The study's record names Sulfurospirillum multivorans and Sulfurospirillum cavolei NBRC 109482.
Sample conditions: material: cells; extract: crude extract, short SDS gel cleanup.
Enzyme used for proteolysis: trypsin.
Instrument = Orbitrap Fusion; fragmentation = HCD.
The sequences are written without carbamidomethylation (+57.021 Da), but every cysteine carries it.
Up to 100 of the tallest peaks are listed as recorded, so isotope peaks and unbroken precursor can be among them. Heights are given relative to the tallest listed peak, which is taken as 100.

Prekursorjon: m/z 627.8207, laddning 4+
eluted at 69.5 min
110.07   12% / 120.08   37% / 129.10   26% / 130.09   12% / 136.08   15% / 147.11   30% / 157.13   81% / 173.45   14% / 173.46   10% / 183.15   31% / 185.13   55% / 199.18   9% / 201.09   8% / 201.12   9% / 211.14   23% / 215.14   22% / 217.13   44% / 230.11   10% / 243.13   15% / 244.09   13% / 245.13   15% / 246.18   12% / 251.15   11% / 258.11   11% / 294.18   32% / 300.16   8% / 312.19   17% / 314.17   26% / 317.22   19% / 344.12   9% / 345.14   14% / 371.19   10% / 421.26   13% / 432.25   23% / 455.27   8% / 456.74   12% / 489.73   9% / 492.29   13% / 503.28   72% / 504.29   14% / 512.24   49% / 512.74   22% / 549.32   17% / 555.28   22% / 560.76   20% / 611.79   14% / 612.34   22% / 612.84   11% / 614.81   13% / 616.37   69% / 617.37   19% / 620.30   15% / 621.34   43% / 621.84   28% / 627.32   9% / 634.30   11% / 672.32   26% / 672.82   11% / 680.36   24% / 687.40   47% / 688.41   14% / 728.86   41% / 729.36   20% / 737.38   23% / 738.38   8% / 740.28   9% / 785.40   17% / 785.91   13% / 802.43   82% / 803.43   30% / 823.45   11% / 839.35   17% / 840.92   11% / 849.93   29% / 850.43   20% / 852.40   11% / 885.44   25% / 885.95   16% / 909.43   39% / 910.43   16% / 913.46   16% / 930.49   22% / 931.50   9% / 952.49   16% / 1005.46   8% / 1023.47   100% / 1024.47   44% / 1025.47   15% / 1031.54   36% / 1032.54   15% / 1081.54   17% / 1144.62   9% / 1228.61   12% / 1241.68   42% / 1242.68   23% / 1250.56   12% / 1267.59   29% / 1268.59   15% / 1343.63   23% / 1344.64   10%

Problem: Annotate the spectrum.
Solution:
ion	m/z
y(1)+	147.11
y(2)+	246.18
y(3)+	317.22
y(4)+	432.25
y(5)+	503.28
y(6)+	616.37
y(7)+	687.40
y(8)+	802.43
y(9)+	930.49
y(10)+	1031.54
y(11)+	1144.62
y(12)+	1241.68
y(12)++	621.34
b(2)+	185.13
b(4)+	421.26
b(5)+	492.29
b(6)+	549.32
b(7)+	680.36
b(8)+	737.38
b(9)+	852.40
b(10)+	909.43
b(11)+	1023.47
b(11)++	512.24
b(12)++	560.76
b(13)+	1267.59
b(13)++	634.30
y(1)-H2O+	129.10
y(1)-NH3+	130.09
y(8)-NH3+	785.40
y(9)-NH3+	913.46
y(9)-H2O++	456.74
y(12)-H2O++	612.34
b(11)-H2O+	1005.46
b(13)-NH3+	1250.56
a(2)+	157.13
int PL-CO	183.15
int PL	211.14
int LT	215.14
int PF-CO	217.13
int TQ	230.11
int QD	244.09
int PF	245.13
int ADA	258.11
int PLT-H2O	294.18
int DAL	300.16
int PLT	312.19
int GN(+0.98)GN	344.12
int TQD	345.14
int DALA	371.19
int PFPL	455.27
int PLTQD	555.28
imm H	110.07
imm F	120.08
y(5)+ isotope	504.29
b(11)++ isotope	512.74
y(12)-H2O++ isotope	612.84
y(6)+ isotope	617.37
y(12)++ isotope	621.84
y(7)+ isotope	688.41
b(8)+ isotope	738.38
y(8)+ isotope	803.43
b(10)+ isotope	910.43
y(9)+ isotope	931.50
b(11)+ isotope	1024.47
b(11)+ 2nd isotope	1025.47
y(10)+ isotope	1032.54
y(12)+ isotope	1242.68
b(13)+ isotope	1268.59

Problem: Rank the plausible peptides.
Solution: AIVHAGMGN(+0.98)GNPFPLTQDALADAVK - 0.98